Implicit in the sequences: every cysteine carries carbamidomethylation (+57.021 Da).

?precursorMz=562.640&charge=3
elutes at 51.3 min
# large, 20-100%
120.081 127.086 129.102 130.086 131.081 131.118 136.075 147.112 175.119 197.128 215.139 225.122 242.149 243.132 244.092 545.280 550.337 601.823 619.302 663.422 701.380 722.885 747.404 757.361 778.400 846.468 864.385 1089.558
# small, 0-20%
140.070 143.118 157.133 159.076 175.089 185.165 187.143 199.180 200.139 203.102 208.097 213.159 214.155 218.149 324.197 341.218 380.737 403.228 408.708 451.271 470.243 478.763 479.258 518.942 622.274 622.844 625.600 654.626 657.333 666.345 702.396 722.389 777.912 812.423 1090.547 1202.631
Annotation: y1 +R = 175.12 | y3 +ID = 403.23 | y5 +SE = 619.30 | y6 +K = 747.40 | y7 +V = 846.47 | y9 +N(+0.98)Q = 1089.56 | y9 2+ = 545.28 | y10 +L = 1202.63 | y10 2+ = 601.82 | y11 2+ +E = 666.35 | y12 2+ +L = 722.89 | b2 +IQ = 242.15 | y8-H2O 2+ = 478.76 | y8-NH3 2+ = 479.26 | y11-H2O 2+ = 657.33 | y13-H2O 2+ = 777.91 | y13-NH3 2+ = 778.40 | b2-NH3 = 225.12 | a2 = 214.16
Likeliest peptide: IQLELN(+0.98)QVKSEIDR
Probability: 75%
Alternative assignments: IQLELNQ(+0.98)VKSEIDR, probability 25%
These differ only in where the modification sits.
Measured neutral mass: 1684.898 Da

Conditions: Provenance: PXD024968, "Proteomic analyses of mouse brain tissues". Species sampled: Mus musculus. The sample was digested using trypsin. The instrument in this experiment was Q Exactive HF; ions were fragmented by HCD.